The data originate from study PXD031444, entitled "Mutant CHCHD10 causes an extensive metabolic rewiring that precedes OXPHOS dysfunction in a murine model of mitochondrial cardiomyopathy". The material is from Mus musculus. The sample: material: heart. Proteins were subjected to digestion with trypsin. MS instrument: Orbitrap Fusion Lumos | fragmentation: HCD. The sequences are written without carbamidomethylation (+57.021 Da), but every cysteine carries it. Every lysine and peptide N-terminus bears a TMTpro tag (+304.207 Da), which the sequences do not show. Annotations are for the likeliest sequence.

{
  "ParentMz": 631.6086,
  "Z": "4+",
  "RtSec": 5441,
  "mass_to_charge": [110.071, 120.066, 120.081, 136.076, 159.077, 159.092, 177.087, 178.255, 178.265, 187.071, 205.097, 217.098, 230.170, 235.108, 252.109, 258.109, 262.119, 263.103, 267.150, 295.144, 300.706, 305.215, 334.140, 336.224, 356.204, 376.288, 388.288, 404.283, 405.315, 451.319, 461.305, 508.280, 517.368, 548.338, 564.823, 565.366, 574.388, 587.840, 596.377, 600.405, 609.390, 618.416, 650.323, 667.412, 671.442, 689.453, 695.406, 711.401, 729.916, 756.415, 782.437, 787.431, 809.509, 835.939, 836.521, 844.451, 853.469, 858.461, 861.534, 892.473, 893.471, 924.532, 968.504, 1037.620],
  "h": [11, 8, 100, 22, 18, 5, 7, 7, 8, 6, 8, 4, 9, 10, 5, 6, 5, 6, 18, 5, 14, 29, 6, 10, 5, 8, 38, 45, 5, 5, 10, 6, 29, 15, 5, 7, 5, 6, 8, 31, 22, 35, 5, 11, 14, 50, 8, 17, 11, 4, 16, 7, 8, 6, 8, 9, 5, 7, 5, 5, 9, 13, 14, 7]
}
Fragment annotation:
m/z 110.071: H immonium
m/z 120.066: y1
m/z 120.081: F immonium
m/z 159.077: y2-H2O
m/z 177.087: y2
m/z 252.109: internal NH
m/z 262.119: internal FN
m/z 305.215: tag ion
m/z 376.288: a1
m/z 404.283: b1
m/z 517.368: b2
m/z 587.840: y8 2+
m/z 600.405: b3-H2O
m/z 609.390: y3
m/z 618.416: b3
m/z 671.442: b4-H2O
m/z 689.453: b4
m/z 729.916: y11 2+
m/z 787.431: y12 2+
m/z 809.509: y5
m/z 835.939: y13-NH3 2+
m/z 836.521: b5
m/z 844.451: y13 2+
m/z 892.473: b14-H2O 2+
m/z 924.532: y6
m/z 1037.620: y7
Proposed peptides:
* VITAFNDGLNHLDSLKGT | 99%
Formula: C100[13C]14H185N25[15N]4O34 | Theoretical neutral mass: 2522.3990 Da | Matched intensity: 58% | Backbone bonds with an ion: 14 of 17 | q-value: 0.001 | Neutral mass: 2522.405 Da